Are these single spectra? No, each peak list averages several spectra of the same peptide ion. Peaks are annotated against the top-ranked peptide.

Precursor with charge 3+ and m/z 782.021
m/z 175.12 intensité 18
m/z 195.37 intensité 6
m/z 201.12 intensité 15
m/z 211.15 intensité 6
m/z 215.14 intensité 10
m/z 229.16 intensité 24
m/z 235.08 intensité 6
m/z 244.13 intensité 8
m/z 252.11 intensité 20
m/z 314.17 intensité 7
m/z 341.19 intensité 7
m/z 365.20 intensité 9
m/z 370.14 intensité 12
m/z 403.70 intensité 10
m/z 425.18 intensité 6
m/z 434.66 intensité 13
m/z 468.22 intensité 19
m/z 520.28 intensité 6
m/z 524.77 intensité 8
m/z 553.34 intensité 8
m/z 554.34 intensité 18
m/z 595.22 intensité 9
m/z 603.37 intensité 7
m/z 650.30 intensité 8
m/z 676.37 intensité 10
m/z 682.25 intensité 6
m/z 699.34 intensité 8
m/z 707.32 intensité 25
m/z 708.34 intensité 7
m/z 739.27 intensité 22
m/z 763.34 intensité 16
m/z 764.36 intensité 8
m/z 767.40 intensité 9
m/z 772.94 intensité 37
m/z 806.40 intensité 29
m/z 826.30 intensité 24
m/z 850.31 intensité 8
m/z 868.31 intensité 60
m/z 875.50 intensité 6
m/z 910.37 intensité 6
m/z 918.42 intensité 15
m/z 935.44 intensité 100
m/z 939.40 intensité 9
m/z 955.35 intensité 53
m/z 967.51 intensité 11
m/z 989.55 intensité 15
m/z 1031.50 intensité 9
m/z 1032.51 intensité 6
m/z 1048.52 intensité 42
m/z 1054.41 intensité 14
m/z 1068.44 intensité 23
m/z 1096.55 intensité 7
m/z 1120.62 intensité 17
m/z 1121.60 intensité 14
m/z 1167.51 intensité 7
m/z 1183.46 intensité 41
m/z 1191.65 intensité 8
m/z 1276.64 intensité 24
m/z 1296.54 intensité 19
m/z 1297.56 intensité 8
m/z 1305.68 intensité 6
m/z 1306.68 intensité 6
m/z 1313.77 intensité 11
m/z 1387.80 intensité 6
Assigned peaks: y1 (175.12); y5 (868.31); y5 2+ (434.66); y6 (955.35); y7 (1068.44); y8 (1183.46); y9 (1296.54); b2 (252.11); b3 (365.20); b6 (650.30); b7 (707.32); b8 (806.40); b8 2+ (403.70); b9 (935.44); b9 2+ (468.22); b10 (1048.52); b10 2+ (524.77); b12 (1276.64); b2-NH3 (235.08); b9-NH3 (918.42); b10-NH3 (1031.50); IS internal (201.12); b7 M+1 (708.34); b10-NH3 M+1 (1032.51); y9 M+1 (1297.56)
Match: NHLNGNGVEIIDISPMGC(+305.07)R
How sure: near certain, 99%
Not ruled out: none found
Modifications: glutathionylation on C18 | Molecular formula: C94H154N30O34S3 | Share of listed intensity explained: 58% | Organism: Escherichia coli | Order not fixed by the main ion series: N1-H2, N4-N6, P15-C18

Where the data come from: The sample under study is from Escherichia coli. Fragmentation was carried out by HCD.